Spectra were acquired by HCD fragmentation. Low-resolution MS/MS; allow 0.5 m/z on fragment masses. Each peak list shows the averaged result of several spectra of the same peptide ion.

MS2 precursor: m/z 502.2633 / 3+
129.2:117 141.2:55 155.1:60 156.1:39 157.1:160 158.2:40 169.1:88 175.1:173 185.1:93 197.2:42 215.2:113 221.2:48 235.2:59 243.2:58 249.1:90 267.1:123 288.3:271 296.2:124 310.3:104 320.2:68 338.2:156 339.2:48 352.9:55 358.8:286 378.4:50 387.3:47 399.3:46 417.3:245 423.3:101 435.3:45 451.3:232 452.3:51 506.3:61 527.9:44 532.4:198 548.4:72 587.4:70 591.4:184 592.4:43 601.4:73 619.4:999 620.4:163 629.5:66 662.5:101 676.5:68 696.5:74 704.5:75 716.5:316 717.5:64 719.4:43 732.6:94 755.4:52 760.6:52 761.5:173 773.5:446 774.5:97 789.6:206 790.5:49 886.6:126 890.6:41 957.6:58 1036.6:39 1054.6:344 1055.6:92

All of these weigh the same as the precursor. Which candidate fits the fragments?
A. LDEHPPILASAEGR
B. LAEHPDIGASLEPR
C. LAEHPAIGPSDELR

Answer: C (LAEHPAIGPSDELR). Match counts for b and y ions: 5 for A, 11 for B and 21 for C.

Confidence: secure, 99%
Annotation: a2 or y1-H2O at 157.1, y1 at 175.1, b2 at 185.1, y2 at 288.3, b3-H2O at 296.2, b6^2 or y5^2 at 310.3, y6^2 at 358.8, y7-H2O^2 at 378.4, y7^2 at 387.3, y3-H2O at 399.3, y3 at 417.3, a4 at 423.3, b4 at 451.3, b4+i at 452.3, y10^2 at 527.9, y4 at 532.4, b5 at 548.4, y11-H2O^2 at 587.4, a6 at 591.4, y5 or b6 at 619.4, y13^2 at 696.5, y6 at 716.5, y6+i at 717.5, b7 at 732.6, y7-H2O at 755.4, y7 at 773.5, y7+i at 774.5, b8 at 789.6, b8+i at 790.5, y8 or b9 at 886.6, y9 at 957.6, y10-H2O at 1036.6, y10 at 1054.6, y10+i at 1055.6